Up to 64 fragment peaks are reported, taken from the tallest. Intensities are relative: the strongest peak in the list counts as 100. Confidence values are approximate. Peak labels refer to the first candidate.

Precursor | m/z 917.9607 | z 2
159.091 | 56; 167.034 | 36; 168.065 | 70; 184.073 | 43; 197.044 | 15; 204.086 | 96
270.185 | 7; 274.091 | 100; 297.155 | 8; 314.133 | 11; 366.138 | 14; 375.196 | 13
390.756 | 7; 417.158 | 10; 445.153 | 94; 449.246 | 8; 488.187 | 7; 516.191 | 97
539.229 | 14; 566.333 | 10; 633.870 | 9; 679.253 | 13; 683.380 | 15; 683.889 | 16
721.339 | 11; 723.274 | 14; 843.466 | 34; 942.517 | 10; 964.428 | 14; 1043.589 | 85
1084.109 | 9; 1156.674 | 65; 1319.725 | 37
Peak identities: 516.191: b4; 445.153: b3; 1043.589: y9; 1156.674: y10; 159.091: immonium W; 1319.725: y11; 843.466: y7; 375.196: y3; 679.253: b5; 417.158: a3
Peptide call: (-17.03)-QM(+15.99)WAYITVNQLLAER - good
Calculated mass: 1833.9084 Da | Share of listed intensity explained: 48% | Precursor neutral mass: 1833.907 Da

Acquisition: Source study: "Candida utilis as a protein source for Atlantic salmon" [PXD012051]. The biological material was derived from Salmo salar. Experimental condition: material: blood plasma. The sample was digested using trypsin. The mass spectrometer was Q Exactive.